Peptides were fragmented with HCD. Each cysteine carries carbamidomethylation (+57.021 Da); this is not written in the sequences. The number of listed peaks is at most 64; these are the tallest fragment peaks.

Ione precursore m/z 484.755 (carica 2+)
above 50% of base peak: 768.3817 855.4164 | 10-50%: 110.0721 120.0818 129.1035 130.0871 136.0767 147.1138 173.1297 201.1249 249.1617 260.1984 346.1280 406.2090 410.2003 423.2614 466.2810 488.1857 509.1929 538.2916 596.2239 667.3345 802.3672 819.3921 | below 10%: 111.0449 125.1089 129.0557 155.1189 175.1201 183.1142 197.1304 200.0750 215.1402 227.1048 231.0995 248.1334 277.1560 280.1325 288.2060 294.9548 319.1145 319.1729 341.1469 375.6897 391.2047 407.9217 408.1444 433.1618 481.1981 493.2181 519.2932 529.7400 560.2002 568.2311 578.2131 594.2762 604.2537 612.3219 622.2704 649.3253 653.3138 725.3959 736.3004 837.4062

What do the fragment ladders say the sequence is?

Precursor record: m/z 484.755 | charge 2+ | neutral mass 967.495 Da.

The y ladder begins at 19.018 (water plus a proton) and is read from the C-terminus:
y1 147.1138: +128.0960 = K
y2 260.1984: +113.0846 = L/I
y3 423.2614: +163.0630 = Y
y4 538.2916: +115.0302 = D
y5 667.3345: +129.0429 = E
y6 768.3817: +101.0472 = T
y7 855.4164: +87.0347 = S
From the last y ion to the whole peptide (MH+): 113.09 = L/I

Sequence matched: LSTEDYIK (theoretical mass 967.486 Da). The mass differences alone cannot distinguish L from I.

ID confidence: secure
Peak labels:
- y1-H2O, 129.1035
- y1-NH3, 130.0871
- immonium Y, 136.0767
- y1, 147.1138
- a2, 173.1297
- b2-H2O, 183.1142
- b2, 201.1249
- int TE, 231.0995
- int YI-CO, 249.1617
- y2, 260.1984
- int YI, 277.1560
- int TED, 346.1280
- y6-H2O 2+, 375.6897
- int EDY, 408.1444
- y3, 423.2614
- int STED, 433.1618
- int TEDY, 509.1929
- y4, 538.2916
- y5-H2O, 649.3253
- y5, 667.3345
- y6, 768.3817
- y7-H2O, 837.4062
- y7, 855.4164